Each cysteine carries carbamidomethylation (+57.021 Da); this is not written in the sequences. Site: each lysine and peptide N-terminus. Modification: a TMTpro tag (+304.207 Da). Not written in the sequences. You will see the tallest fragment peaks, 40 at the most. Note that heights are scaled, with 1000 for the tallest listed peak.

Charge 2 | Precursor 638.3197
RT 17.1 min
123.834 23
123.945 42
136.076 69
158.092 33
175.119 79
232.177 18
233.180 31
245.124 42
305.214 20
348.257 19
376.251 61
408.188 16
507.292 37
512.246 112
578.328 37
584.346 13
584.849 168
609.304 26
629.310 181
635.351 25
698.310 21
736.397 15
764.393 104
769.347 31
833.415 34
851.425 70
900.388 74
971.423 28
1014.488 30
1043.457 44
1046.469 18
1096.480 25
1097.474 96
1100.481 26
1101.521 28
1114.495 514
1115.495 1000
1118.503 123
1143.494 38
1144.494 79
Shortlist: {"AMAGESYSR": 0.99}
PTMs: only the fixed ones | Formula: C47[13C]7H87N13[15N]2O18S | Calculated mass: 1274.6250 Da | Share of listed intensity explained: 33% | Backbone bonds with an ion: 8 of 8 | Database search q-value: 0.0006 | Protein: Serine/threonine-protein kinase mTOR (Mtor, Q9JLN9) | Residues: 1577-1585 | Species: Mus musculus | Observed mass: 1274.625 Da | Cleavage: one end was not made by the enzyme
Peak annotations: 175.119 (y1 +R), 512.246 (y4 +SYS), 698.310 (y6 +GE), 769.347 (y7 +A), 900.388 (y8 +M), 376.251 (b1 +A), 507.292 (b2 +M), 578.328 (b3 +A), 635.351 (b4 +G), 764.393 (b5 +E), 851.425 (b6 +S), 1014.488 (b7 +Y), 1101.521 (b8 +S), 158.092 (y1-NH3), 245.124 (y2-NH3), 408.188 (y3-NH3), 833.415 (b6-H2O), 348.257 (a1), 736.397 (a5), 629.310 (precursor-H2O^2), 136.076 (Imm-Y), 305.214 (cleaved tag)

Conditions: Sample organism: Mus musculus. Sample details: extract: streptavidin-enriched biotinylated proteins; fraction: fraction 3. Proteins were digested with trypsin. Ion dissociation was performed by HCD.